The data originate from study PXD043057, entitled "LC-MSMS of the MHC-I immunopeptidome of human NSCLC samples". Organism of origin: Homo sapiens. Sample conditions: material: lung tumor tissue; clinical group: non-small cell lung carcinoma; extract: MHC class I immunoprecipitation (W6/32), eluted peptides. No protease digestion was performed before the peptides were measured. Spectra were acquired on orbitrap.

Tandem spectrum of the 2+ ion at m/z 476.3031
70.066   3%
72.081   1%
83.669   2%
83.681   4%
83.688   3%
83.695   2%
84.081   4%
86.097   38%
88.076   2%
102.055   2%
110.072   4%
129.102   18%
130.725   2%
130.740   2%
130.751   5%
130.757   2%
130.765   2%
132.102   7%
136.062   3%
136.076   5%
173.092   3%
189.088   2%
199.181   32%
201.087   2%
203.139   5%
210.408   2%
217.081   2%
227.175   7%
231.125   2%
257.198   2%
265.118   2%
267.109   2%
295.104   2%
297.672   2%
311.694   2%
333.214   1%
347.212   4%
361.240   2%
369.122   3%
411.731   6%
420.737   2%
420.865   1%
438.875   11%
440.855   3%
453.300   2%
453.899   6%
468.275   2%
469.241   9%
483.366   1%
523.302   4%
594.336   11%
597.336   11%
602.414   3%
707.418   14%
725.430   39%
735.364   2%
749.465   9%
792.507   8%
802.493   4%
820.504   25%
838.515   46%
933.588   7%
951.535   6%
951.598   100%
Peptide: LLKKHEAL
ID confidence: very strong
Next best: nothing close
Chemical formula: C44H78N12O11
Precursor mass error: +0.4 ppm
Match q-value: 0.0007
From protein: Spectrin alpha chain, non-erythrocytic 1 (SPTAN1, Q13813)
Residues: 928-935
Taxon: Homo sapiens
Precursor neutral mass: 950.592 Da
Residues the ladder does not order: H5-E6
Ions assigned: imm(K-NH3) = 84.081 | imm(L/I) = 86.097 | imm(E) = 102.055 | imm(H) = 110.072 | y1 = 132.102 | int EA-CO = 173.092 | a2 = 199.181 | int EA = 201.087 | y2 = 203.139 | b2 = 227.175 | int KK = 257.198 | int HE = 267.109 | y4 = 469.241 | b4 = 483.366 | int KKHE = 523.302 | y5 = 597.336 | b5-H2O = 602.414 | y6-H2O = 707.418 | y6 = 725.430 | b6 = 749.465 | a7 = 792.507 | b7-H2O = 802.493 | b7 = 820.504 | y7 = 838.515 | precursor = 951.598